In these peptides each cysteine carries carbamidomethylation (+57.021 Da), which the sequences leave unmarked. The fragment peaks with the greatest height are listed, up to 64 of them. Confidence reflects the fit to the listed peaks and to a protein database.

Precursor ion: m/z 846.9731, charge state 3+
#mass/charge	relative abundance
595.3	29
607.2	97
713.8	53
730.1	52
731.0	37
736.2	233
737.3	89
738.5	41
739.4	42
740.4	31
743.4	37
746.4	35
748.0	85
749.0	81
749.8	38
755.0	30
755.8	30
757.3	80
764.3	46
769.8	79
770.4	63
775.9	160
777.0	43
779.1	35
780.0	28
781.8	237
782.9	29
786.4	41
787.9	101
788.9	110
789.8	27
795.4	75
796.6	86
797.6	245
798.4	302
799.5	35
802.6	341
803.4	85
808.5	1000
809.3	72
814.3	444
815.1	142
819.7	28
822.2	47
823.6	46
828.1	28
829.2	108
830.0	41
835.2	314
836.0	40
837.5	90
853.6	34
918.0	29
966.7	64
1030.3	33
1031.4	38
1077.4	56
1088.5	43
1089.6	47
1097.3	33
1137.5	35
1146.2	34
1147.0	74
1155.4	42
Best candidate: NDGVKESS(ph)EST(ph)NT(ph)TIEDEDTK (confidence 10%) / NDGVKES(ph)SEST(ph)NT(ph)TIEDEDTK (confidence 10%) / NDGVKESS(ph)ES(ph)TNT(ph)TIEDEDTK (confidence 10%) / NDGVKES(ph)SES(ph)TNT(ph)TIEDEDTK (confidence 5%) / anything else (confidence 65%)
The peaks do not settle the modification site.
Precursor neutral mass: 2537.897 Da
Assigned peaks (first sequence):
607.2	y(5)+
736.2	y(6)+
746.4	b(13)-H3PO4++
918.0	b(16)-H3PO4++
814.3	precursor-H3PO4+++
737.3	y(6)+ M+1

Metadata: Origin (species): Mus musculus. For digestion, trypsin was used. Tandem mass spectra were obtained on LTQ Orbitrap Elite by means of CID fragmentation. Fragment masses are of low resolution, good to about 0.5 m/z.